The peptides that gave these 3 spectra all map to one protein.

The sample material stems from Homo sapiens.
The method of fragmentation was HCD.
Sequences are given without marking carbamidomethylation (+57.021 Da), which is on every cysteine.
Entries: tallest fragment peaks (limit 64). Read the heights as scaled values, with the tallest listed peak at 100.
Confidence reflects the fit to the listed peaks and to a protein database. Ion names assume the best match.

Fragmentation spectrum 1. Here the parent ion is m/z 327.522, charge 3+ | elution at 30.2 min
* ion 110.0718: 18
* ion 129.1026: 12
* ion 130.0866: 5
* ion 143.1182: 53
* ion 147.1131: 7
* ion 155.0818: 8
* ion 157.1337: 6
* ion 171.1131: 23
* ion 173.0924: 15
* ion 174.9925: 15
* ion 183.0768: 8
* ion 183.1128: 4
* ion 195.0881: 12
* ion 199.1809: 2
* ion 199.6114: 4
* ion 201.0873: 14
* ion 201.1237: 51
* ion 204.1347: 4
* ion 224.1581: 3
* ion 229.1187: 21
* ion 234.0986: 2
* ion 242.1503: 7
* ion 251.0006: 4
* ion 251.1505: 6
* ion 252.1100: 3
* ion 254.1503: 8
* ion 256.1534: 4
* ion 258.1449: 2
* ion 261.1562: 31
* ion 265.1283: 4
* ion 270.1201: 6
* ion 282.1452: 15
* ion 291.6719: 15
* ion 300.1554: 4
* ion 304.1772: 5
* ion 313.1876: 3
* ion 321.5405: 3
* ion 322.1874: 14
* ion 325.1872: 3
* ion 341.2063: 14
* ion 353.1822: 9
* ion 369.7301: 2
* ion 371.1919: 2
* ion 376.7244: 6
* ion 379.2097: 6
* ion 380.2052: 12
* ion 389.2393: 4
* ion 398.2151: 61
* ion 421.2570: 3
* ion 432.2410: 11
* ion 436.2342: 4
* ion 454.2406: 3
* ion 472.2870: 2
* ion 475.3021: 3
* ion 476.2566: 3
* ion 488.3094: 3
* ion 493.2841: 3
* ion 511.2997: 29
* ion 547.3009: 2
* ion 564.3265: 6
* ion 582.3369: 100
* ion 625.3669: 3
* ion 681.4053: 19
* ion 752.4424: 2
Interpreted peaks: y1 +K = 147.11, y2 +G = 204.13, y3 +G = 261.16, y4 +H = 398.22, y4++ = 199.61, y5 +I = 511.30, y5++ = 256.15, y6 +A = 582.34, y6++ = 291.67, y7 +V = 681.41, y7++ = 341.21, y8 +A = 752.44, y8++ = 376.72, b2 +VE = 229.12, b3 +A = 300.16, y1-H2O = 129.10, y1-NH3 = 130.09, y4-H2O = 380.21, y9-H2O++ = 432.24, b3-H2O = 282.15, a2 = 201.12, int(AV-CO) = 143.12, int(AV) = 171.11, int(EA-CO) = 173.09, int(EA-H2O) = 183.08, int(HG) = 195.09, int(EA) = 201.09, int(AVA) = 242.15, int(IH) = 251.15, int(HGG) = 252.11, int(AIH) = 322.19, int(EAVA) = 371.19, int(AIHG) = 379.21, int(VAIH) = 421.26, imm H = 110.07
Peptide call: VEAVAIHGGK
Est. probability: 0.99
Other contenders: nothing close

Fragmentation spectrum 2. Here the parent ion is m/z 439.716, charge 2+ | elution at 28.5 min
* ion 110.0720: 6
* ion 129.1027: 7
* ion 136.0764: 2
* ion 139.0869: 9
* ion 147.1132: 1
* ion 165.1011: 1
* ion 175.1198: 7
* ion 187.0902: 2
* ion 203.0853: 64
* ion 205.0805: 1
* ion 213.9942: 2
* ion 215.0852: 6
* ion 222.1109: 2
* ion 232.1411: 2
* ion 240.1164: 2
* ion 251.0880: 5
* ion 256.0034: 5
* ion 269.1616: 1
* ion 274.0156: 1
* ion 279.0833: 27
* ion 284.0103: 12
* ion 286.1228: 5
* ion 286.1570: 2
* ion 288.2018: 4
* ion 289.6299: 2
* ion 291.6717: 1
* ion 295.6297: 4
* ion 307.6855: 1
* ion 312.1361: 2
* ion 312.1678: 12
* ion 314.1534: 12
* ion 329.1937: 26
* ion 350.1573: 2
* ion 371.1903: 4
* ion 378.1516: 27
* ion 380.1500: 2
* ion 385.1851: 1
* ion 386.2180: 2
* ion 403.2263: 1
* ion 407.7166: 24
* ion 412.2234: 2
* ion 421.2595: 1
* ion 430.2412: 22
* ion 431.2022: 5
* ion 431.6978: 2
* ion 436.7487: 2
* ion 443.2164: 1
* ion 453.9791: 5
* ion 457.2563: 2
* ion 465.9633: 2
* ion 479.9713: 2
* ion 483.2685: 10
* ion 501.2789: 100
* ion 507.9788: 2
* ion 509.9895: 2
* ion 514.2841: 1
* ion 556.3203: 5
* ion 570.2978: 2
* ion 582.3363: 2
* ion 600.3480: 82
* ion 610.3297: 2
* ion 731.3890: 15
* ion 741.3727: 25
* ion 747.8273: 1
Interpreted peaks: y1 +R = 175.12, y2 +G = 232.14, y3 +P = 329.19, y4 +T = 430.24, y5 +A = 501.28, y6 +V = 600.35, y7 +M = 731.39, b2 +M[+15.9949]M = 279.08, b3 +V = 378.15, y3-NH3 = 312.17, y5-H2O = 483.27, y6-H2O = 582.34, y6-H2O++ = 291.67, b2-CH4SO = 215.09, b3-CH4SO = 314.15, a2 = 251.09, a3 = 350.16, p-CH4SO++ = 407.72, p-NH3++ = 431.20
Peptide call: M[+15.9949]MVATPGR
Est. probability: 0.98
Other contenders: nothing close

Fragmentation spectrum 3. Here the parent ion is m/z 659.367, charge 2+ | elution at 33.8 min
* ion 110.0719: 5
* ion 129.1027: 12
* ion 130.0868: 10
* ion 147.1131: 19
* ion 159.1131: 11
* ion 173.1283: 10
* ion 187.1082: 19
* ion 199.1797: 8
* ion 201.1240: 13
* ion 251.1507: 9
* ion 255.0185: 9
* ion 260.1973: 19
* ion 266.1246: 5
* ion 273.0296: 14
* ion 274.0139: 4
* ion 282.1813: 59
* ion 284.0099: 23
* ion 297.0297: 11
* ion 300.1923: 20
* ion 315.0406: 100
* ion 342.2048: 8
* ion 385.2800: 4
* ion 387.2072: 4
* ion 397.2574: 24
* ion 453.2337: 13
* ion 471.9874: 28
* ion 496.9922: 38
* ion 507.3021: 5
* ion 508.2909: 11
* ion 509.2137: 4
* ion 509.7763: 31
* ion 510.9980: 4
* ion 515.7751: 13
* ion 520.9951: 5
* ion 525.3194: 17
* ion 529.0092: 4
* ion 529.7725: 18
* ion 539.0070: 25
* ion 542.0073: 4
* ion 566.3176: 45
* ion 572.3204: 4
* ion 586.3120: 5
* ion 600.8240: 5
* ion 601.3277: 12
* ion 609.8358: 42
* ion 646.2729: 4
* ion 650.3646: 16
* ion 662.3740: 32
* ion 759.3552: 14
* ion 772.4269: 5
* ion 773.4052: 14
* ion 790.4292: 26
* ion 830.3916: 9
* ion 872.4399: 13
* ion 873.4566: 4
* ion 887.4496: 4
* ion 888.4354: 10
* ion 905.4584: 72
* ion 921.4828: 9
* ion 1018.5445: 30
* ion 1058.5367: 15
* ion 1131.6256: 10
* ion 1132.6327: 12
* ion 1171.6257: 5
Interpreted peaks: y1 +K = 147.11, y2 +L = 260.20, y3 +H = 397.26, y4 +Q = 525.32, y5 +H = 662.37, y6 +Q = 790.43, y7 +D = 905.46, y7++ = 453.23, y8 +L = 1018.54, y8++ = 509.78, y9 +L = 1131.63, y9++ = 566.32, y10++ +S = 609.84, b2 +VS = 187.11, b3 +L = 300.19, b8 = 921.48, b9 +H = 1058.54, b9++ = 529.77, b10 +L = 1171.63, b10++ = 586.31, y1-H2O = 129.10, y1-NH3 = 130.09, y4-H2O = 507.30, y4-NH3 = 508.29, y6-NH3 = 773.41, y6-NH3++ = 387.21, y7-H2O = 887.45, y7-NH3 = 888.44, y10-H2O++ = 600.82, y10-NH3++ = 601.33, b3-H2O = 282.18, a2 = 159.11, p-H2O++ = 650.36, int(SL-CO) = 173.13, int(SL) = 201.12, int(HL) = 251.15, int(QH) = 266.12, int(LLD) = 342.20, int(DQHQ) = 509.21, imm H = 110.07, y9 iso1 = 1132.63
Peptide call: VSLLDQHQHLK
Est. probability: 0.99
Other contenders: nothing close

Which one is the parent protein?
Probable ATP-dependent RNA helicase DDX41 (DDX41, Q9UJV9).

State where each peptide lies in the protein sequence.
VSLLDQHQHLK (85-95), MMVATPGR (316-323), VEAVAIHGGK (457-466).

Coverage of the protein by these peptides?
Coverage 5% (29/622 residues).